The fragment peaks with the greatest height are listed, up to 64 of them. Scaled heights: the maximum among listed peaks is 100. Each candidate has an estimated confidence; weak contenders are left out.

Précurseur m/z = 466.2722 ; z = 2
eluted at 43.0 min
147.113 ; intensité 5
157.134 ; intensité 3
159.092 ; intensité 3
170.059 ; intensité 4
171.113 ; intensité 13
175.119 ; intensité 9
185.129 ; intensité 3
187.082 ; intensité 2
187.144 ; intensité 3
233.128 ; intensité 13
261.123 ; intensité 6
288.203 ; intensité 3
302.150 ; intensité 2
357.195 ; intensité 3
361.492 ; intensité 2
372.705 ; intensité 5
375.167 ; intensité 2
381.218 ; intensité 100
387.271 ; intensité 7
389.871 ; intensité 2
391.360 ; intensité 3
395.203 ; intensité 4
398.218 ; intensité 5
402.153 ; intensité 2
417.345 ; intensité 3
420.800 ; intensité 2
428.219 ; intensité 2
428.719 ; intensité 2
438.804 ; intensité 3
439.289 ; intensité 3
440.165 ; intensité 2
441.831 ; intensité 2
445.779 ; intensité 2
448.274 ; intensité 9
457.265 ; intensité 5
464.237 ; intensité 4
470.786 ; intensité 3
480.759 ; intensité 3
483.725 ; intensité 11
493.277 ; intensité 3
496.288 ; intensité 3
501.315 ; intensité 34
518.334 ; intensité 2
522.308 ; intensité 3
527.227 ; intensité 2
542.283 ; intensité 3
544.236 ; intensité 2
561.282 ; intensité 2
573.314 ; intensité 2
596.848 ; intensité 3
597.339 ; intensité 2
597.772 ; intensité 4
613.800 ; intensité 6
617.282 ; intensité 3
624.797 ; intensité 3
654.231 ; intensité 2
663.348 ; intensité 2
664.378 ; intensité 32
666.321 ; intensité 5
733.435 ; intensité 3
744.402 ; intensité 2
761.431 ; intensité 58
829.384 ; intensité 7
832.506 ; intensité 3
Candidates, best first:
#1 GLPYNVLR (prob. 99%)
PTMs: none; Mass error: +1.2 ppm; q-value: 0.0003; Organism: Toxoplasma gondii; Observed mass: 930.530 Da; Residues whose order the peaks leave open: G1-L2
Peak identities:
b_2: 171.113
y_1: 175.119
PY-CO internal: 233.128
PY internal: 261.123
y_2: 288.203
y_6-NH3 2+: 372.705
PYN internal: 375.167
y_6 2+: 381.218
y_3: 387.271
parent-H2O 2+: 457.265
y_4: 501.315
y_5: 664.378
y_6-NH3: 744.402
y_6: 761.431

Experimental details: Sample: Toxoplasma gondii ME49. Biotinylated proteins enriched on streptavidin magnetic beads, separated by SDS-PAGE, in-gel reduced, alkylated and trypsin-digested; peptides analysed by LC-MS/MS on Orbitrap Astral and Orbitrap Eclipse. Experimental condition: extract: streptavidin enrichment of biotinylated proteins, in-gel tryptic digest. Digestion enzyme: trypsin.